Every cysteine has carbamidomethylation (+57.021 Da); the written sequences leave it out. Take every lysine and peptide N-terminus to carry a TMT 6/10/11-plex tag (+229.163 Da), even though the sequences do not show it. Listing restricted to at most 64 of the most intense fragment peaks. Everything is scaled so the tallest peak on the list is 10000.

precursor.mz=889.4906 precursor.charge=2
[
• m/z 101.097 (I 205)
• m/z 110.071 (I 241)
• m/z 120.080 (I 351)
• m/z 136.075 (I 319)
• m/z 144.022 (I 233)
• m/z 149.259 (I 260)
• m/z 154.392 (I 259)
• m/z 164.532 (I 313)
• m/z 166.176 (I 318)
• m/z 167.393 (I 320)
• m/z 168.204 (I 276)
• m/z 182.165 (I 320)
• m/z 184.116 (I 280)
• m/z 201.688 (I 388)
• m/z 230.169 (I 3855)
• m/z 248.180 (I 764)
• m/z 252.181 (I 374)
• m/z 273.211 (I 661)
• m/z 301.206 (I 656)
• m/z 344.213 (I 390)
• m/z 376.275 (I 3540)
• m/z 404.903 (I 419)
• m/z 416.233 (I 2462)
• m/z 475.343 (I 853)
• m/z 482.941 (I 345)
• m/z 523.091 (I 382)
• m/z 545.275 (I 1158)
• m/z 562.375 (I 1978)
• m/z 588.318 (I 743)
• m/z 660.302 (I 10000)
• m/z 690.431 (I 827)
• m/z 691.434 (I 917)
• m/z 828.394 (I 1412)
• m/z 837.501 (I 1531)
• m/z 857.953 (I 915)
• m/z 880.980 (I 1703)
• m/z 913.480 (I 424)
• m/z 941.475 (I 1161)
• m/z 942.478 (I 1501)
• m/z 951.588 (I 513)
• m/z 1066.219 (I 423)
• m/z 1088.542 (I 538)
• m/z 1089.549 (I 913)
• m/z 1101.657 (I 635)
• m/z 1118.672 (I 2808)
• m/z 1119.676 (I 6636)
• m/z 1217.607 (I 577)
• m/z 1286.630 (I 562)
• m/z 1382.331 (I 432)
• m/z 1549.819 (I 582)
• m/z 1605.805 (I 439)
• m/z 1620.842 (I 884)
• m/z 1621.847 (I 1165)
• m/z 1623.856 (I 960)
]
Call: ADEDPALFQSVK
Match confidence: 0.99
Other candidates: none
Mods: only the fixed ones | Elemental formula: C74[13C]8H130N16[15N]2O25 | Monoisotopic mass: 1776.9664 Da | Intensity explained: 60% | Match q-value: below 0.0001 | Taxon: Felis catus | Neutral mass: 1776.967 Da | Order not shown by the fragments: P5-A6
Fragment ions: 120.08 imm. F | 230.17 whole tag | 273.21 a1 | 301.21 b1 | 376.28 y1 | 416.23 b2 | 475.34 y2 | 545.28 b3 | 562.38 y3 | 660.30 b4 | 690.43 y4 | 828.39 b6 | 837.50 y5 | 880.98 parent-NH3^2 | 913.48 a7 | 941.48 b7 | 1088.54 b8 | 1101.66 y8-NH3 | 1118.67 y8

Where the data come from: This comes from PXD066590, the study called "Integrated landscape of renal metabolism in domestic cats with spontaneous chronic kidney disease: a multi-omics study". Organism: Felis catus. Conditions of this sample: material: kidney cortex. The peptides result from digestion with trypsin. The measurements were made on Orbitrap Fusion Lumos.